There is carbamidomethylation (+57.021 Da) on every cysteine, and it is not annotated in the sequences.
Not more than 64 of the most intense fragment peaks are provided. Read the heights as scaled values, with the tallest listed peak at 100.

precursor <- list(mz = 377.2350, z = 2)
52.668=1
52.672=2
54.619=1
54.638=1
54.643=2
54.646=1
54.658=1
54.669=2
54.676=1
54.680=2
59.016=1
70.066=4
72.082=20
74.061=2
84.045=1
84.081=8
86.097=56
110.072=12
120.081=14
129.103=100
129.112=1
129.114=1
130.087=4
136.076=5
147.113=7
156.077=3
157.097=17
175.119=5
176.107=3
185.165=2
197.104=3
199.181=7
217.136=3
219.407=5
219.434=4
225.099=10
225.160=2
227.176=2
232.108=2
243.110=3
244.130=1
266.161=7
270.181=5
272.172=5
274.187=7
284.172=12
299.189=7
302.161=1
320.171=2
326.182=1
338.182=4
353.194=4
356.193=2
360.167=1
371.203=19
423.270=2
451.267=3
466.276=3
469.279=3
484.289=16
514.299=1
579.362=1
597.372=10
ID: GVLLSHK (0.99)
Modifications: none; Elemental formula: C34H60N10O9; Calculated monoisotopic mass: 752.4545 Da; Precursor error: +1.3 ppm; Observed mass: 752.455 Da; Order taken from the database: G1-V2
Peak annotations:
52.668=1 unknown
52.672=2 unknown
54.619=1 unknown
54.638=1 unknown
54.643=2 unknown
54.646=1 unknown
54.658=1 unknown
54.669=2 unknown
54.676=1 unknown
54.680=2 unknown
59.016=1 unknown
70.066=4 unknown
72.082=20 immonium V
74.061=2 unknown
84.045=1 unknown
84.081=8 immonium K-NH3
86.097=56 immonium L/I
110.072=12 immonium H
120.081=14 unknown
129.103=100 a2
129.112=1 unknown
129.114=1 unknown
130.087=4 y1-NH3
136.076=5 unknown
147.113=7 y1
156.077=3 unknown
157.097=17 b2
175.119=5 unknown
176.107=3 unknown
185.165=2 unknown
197.104=3 internal SH-CO
199.181=7 internal LL-CO
217.136=3 unknown
219.407=5 unknown
219.434=4 unknown
225.099=10 internal SH
225.160=2 unknown
227.176=2 internal LL
232.108=2 unknown
243.110=3 unknown
244.130=1 unknown
266.161=7 y2-H2O
270.181=5 b3
272.172=5 unknown
274.187=7 unknown
284.172=12 y2
299.189=7 y5^2
302.161=1 unknown
320.171=2 internal LSH-H2O
326.182=1 unknown
338.182=4 internal LSH
353.194=4 y3-H2O
356.193=2 unknown
360.167=1 unknown
371.203=19 y3
423.270=2 unknown
451.267=3 internal LLSH
466.276=3 y4-H2O
469.279=3 unknown
484.289=16 y4
514.299=1 unknown
579.362=1 y5-H2O
597.372=10 y5

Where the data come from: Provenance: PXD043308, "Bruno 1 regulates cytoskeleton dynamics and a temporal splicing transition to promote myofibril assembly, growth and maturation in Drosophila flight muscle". Source organism: Drosophila melanogaster. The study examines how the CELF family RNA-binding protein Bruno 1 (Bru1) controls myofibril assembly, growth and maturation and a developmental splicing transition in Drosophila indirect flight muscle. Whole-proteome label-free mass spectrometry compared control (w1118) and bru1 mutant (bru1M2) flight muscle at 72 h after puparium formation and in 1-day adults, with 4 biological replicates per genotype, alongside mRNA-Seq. Conditions of this sample: material: flight muscle. The peptides come from proteins digested with trypsin. Instrument: Q Exactive HF; fragmentation: HCD.